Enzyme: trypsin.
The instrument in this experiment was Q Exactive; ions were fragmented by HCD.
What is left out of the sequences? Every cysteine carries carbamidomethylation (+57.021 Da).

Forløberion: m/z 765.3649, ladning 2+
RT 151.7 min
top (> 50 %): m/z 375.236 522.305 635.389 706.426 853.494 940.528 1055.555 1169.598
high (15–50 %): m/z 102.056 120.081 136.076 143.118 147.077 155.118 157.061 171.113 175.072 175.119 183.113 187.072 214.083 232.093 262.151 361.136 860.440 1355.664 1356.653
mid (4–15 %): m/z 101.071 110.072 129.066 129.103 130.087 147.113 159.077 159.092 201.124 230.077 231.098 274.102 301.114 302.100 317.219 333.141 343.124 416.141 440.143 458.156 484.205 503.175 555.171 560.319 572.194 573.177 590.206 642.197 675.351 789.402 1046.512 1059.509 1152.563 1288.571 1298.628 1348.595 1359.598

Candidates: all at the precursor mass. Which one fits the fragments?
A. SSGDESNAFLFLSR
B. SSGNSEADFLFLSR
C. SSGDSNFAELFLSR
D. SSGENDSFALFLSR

Option D: SSGENDSFALFLSR.

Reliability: firm, 99%
Fragment matches: {"102.056": "imm E", "120.081": "imm F", "147.077": "a2", "157.061": "b2-H2O", "159.077": "internal GE-CO", "175.072": "b2", "175.119": "y1", "183.113": "internal LS-H2O", "187.072": "internal GE", "201.124": "internal LS", "214.083": "b3-H2O", "230.077": "internal ND", "232.093": "b3", "262.151": "y2", "274.102": "internal SGE", "301.114": "internal GEN", "333.141": "a4", "343.124": "b4-H2O", "361.136": "b4", "375.236": "y3", "416.141": "internal GEND", "458.156": "b5-NH3", "522.305": "y4", "572.194": "b6-H2O", "573.177": "b6-NH3", "590.206": "b6", "635.389": "y5", "706.426": "y6", "853.494": "y7", "940.528": "y8", "1055.555": "y9", "1152.563": "y10-NH3", "1169.598": "y10", "1355.664": "y12"}